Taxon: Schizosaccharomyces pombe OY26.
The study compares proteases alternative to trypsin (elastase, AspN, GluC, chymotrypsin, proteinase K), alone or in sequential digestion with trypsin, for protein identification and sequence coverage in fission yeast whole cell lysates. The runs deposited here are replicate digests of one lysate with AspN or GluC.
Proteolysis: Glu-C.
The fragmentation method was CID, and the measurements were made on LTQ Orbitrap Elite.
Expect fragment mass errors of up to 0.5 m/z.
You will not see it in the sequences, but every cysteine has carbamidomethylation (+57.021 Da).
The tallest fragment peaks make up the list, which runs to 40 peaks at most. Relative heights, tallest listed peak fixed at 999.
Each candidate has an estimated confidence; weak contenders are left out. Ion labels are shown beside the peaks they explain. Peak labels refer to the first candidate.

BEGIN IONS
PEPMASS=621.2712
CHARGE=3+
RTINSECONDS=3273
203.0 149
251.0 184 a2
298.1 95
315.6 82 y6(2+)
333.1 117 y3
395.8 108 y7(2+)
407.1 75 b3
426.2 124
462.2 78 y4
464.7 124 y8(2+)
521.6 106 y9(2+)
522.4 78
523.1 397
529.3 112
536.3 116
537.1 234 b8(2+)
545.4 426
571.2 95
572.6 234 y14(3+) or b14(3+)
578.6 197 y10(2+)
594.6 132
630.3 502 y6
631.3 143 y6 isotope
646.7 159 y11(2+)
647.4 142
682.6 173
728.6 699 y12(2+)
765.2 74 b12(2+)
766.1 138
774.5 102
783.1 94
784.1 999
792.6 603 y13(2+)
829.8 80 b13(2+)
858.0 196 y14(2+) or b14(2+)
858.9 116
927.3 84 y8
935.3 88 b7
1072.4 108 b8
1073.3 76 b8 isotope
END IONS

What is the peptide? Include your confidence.
FMQYHIDHCPAEKGE
Confidence: 99%
Could also be: -

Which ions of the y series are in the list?
y3, y4, y6, y7, y8, y9, y10, y11, y12 and y13.

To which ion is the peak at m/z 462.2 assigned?
It is y4 at m/z 462.2: the last 4 residues (EKGE), charge 1+.